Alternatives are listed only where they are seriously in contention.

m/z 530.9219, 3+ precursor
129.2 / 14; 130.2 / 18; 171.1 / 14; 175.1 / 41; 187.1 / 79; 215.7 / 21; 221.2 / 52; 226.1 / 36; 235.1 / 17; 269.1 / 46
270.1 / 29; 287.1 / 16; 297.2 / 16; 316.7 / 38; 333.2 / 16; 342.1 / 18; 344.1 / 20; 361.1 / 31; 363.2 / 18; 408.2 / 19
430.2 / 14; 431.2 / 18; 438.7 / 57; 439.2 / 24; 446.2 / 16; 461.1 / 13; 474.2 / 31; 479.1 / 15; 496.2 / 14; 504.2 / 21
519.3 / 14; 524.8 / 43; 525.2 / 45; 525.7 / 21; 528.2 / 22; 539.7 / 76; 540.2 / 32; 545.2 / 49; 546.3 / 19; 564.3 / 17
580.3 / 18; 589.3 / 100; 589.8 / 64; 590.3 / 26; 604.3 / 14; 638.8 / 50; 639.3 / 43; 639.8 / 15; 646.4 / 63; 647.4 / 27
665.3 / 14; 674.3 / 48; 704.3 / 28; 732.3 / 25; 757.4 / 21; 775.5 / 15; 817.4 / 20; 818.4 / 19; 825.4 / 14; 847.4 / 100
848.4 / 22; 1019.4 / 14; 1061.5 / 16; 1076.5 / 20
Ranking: {"QWVVSDEDSDVRR": "secure"}
Modified residues: none
Elemental formula: C66H103N21O25
Precursor mass error: +0.3 ppm
Cleavages seen: 9 of 12
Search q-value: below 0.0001
Protein: Putative signal transduction protein with Nacht domain (Tery_2498, Q111W9)
Position in protein: 806-818
Order taken from the database: S5-D6, E7-D8, V11-R12
Fragment assignments:
589.3,y10++
539.7,y9++
438.7,y7++
638.8,y11++
545.2,y4
525.2,p-H2O+++
175.1,y1
316.7,y5++
732.3,y12++
528.2,y4-NH3
215.7,y3++
546.3,y4 iso1
297.2,b2-H2O
496.2,y8++ or b4-NH3
430.2,y3

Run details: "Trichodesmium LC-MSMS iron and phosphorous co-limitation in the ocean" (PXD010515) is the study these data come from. Species of origin: Trichodesmium erythraeum IMS101. Experimental condition: strain: IMS101. Peptides were produced with trypsin as the protease. Instrument of acquisition: Orbitrap Fusion. Fragment m/z values are accurate only to about 0.5.